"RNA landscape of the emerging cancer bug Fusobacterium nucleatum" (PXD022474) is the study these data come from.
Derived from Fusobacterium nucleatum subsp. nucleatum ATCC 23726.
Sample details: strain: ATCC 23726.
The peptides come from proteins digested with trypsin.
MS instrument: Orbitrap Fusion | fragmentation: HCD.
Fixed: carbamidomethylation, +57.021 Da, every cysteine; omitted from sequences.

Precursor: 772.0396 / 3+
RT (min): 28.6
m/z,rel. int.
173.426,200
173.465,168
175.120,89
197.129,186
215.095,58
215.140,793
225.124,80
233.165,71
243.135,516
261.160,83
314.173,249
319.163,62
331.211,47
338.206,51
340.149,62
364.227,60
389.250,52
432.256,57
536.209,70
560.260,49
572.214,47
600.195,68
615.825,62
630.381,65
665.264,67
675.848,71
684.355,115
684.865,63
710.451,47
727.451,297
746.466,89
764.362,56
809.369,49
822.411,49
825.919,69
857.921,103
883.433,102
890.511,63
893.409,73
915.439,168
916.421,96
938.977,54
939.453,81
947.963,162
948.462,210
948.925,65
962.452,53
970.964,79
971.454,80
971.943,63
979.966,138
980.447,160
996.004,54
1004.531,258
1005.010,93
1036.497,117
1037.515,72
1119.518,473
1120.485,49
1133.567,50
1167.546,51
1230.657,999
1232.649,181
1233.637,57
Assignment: ELLEDAM(ox)EHPENYPQLTIR (confident, 99%)
Modifications: oxidation on M7; Elemental formula: C100H156N26O35S; Theoretical neutral mass: 2313.0947 Da; Intensity explained: 50%; Cleavages seen: 12 of 18; Source protein: Formate acetyltransferase (pflB, D5RDZ7)
Explained peaks: 175.120 [y1], 215.140 [a2], 225.124 [b2-H2O], 243.135 [b2], 338.206 [b3-H2O], 364.227 [y6++], 389.250 [y3], 615.825 [y10++], 630.381 [y5], 675.848 [y11-NH3++], 684.355 [y11++], 727.451 [y6], 822.411 [y13++], 825.919 [y14-CH4SO++], 857.921 [y14++], 883.433 [y15-CH4SO++], 890.511 [y7], 915.439 [y15++], 970.964 [y16-H2O++], 971.454 [y16-NH3++], 979.966 [y16++], 1036.497 [y17++], 1230.657 [y10]